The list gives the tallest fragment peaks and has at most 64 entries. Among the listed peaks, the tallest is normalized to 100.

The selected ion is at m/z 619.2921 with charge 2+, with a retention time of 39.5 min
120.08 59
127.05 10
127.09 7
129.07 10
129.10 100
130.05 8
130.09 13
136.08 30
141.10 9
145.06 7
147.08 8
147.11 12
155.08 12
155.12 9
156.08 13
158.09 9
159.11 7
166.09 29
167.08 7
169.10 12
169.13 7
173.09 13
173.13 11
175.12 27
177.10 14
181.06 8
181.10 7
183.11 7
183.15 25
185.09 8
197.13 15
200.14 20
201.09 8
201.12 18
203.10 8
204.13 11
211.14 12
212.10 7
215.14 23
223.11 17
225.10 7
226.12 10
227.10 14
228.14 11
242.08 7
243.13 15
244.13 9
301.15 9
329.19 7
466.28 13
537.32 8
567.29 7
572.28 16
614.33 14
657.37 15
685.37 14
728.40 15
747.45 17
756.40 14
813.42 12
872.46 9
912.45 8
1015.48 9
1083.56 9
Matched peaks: 166.09 (y1), 223.11 (y2), 173.09 (b2), 329.19 (b3), 572.28 (b5), 685.37 (b6), 756.40 (b7), 813.42 (b8), 1015.48 (b10), 155.08 (b2-H2O), 657.37 (a6), 728.40 (a7), 120.08 (imm F)
Top hit: TARENLAGSDGF (99%)
Modifications: none
Calculated mass: 1236.5735 Da
Precursor error: -3.1 ppm
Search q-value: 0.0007
Peptide ends: one end was not made by the enzyme
Order not fixed by the main ion series: T1-A2, E4-N5, S9-D10

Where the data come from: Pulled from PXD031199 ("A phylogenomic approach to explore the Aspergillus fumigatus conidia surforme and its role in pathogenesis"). The sample: material: conidial surface peptides (trypsin shaving); medium: potato dextrose agar. For digestion, trypsin was used. Measured on Q Exactive HF.